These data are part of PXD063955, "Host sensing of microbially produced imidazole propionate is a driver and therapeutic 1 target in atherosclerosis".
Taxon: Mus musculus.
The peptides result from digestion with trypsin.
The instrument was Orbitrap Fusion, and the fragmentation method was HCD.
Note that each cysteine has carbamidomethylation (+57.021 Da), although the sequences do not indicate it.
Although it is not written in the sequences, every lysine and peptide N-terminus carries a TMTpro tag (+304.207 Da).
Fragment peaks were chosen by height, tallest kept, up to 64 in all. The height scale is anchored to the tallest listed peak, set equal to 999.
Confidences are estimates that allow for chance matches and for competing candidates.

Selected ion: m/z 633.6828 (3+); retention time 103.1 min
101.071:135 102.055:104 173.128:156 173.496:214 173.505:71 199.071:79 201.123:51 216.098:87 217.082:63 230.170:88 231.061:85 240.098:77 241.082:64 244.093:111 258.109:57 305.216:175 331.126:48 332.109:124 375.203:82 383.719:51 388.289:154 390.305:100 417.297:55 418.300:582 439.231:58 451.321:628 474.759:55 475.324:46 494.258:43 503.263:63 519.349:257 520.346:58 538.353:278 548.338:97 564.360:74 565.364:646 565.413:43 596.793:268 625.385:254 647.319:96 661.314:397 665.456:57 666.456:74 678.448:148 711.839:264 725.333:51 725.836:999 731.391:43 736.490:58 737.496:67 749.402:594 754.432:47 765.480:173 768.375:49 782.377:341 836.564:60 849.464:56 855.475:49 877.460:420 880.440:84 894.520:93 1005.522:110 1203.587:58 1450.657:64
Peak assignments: 101.071 [immonium Q], 102.055 [immonium E], 305.216 [intact tag], 332.109 [internal TDD], 390.305 [a1], 418.300 [b1], 451.321 [y1], 519.349 [b2], 548.338 [y2-NH3], 565.364 [y2], 678.448 [y3], 731.391 [b4-H2O], 749.402 [b4], 765.480 [y4], 849.464 [a5], 877.460 [b5], 894.520 [y5], 1005.522 [b6], 1203.587 [b8-H2O]
Putative IDs:
1. ITDDQQESLNK | 0.99
PTMs: only the fixed ones; Formula: C68[13C]14H137N17[15N]4O29; Monoisotopic mass: 1898.0242 Da; Mass error: +1.2 ppm; Matched intensity: 45%; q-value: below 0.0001; From protein: Lupus La protein homolog (Ssb, P32067); Organism: Mus musculus; Observed mass: 1898.027 Da